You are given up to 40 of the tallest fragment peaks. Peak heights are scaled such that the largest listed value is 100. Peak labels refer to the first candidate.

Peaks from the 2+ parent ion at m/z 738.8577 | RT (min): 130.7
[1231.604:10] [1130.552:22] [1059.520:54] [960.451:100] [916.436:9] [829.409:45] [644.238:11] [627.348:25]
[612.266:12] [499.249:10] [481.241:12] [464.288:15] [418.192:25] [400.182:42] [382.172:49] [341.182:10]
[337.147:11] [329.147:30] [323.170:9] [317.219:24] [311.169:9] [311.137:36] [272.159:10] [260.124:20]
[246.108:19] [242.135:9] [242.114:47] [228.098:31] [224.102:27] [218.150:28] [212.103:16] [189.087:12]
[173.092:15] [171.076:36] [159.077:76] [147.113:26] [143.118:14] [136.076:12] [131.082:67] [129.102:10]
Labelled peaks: y1+ +K 147.113, y2+ +A 218.150, y3+ +V 317.219, y4+ +F 464.288, y5+ +Y 627.348, y7+ +SD 829.409, y8+ +M 960.451, y9+ +V 1059.520, y10+ +A 1130.552, y11+ +T 1231.604, b2+ +SA 159.077, b3+ +S 246.108, b5+ +TA 418.192, y1-H2O+ 129.102, b3-H2O+ 228.098, b4-H2O+ 329.147, b5-H2O+ 400.182, b6-H2O+ 499.249, a2+ 131.082, internal ST-H2O 171.076, internal TA 173.092, internal ST 189.087, internal AST-H2O 242.114, internal AST 260.124, internal TAV 272.159, internal YF 311.137, internal YFVA 481.241, Imm-Y 136.076
Plausible peptides:
#1 SASTAVMSDYFVAK	near certain
Elemental formula: C65H101N15O22S
Monoisotopic mass: 1475.6966 Da
Precursor error: +2.9 ppm
Share of listed intensity explained: 82%
Cleavages seen: 11 of 13
Taxon: Physcomitrium patens
Precursor neutral mass: 1475.701 Da
Residues the ladder does not order: S1-A2, S8-D9

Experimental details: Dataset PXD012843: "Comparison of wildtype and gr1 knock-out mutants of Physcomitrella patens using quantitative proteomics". Origin (species): Physcomitrium patens. The sample: material: protonema; treatment: high light; time: 1 h; mixed genotypes: wild type background (plastid roGFP2 sensor line) and gr1 knockout. Protease for the digest: trypsin. Acquisition: HCD on Q Exactive.